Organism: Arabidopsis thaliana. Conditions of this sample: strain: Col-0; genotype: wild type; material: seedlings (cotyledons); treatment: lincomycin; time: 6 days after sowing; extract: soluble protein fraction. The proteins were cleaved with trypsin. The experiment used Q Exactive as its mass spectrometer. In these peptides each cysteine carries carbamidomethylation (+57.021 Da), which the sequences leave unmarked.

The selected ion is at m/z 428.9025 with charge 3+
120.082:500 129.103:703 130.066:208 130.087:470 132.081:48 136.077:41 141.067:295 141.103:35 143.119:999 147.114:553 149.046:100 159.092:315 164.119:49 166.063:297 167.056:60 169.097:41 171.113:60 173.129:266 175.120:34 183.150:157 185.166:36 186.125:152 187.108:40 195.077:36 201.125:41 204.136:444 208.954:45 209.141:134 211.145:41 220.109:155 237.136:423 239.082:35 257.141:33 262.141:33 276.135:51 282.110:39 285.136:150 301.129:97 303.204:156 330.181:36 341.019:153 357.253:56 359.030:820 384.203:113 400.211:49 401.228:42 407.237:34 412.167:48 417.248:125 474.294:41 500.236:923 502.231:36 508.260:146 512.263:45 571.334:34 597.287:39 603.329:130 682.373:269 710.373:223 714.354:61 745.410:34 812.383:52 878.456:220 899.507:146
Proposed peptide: GLVHFQWNVGK, confident
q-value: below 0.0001
Measured neutral mass: 1283.686 Da
Stretches of unproven order: G1-L2, F5-Q6
Marked peaks: 143.119 [a2], 129.103 [y1-H2O], 147.114 [y1], 120.082 [imm F], 130.087 [y1-NH3], 204.136 [y2], 237.136 [int. VH], 159.092 [imm W], 682.373 [b6], 878.456 [y7], 303.204 [y3], 186.125 [y2-H2O], 285.136 [int. HF], 508.260 [y8^2], 209.141 [int. VH-CO], 603.329 [y5], 417.248 [y4], 384.203 [int. VHF], 301.129 [int. WN], 714.354 [y6-NH3], 171.113 [b2], 276.135 [int. FQ], 512.263 [int. VHFQ], 187.108 [y2-NH3], 407.237 [b4], 257.141 [int. HF-CO]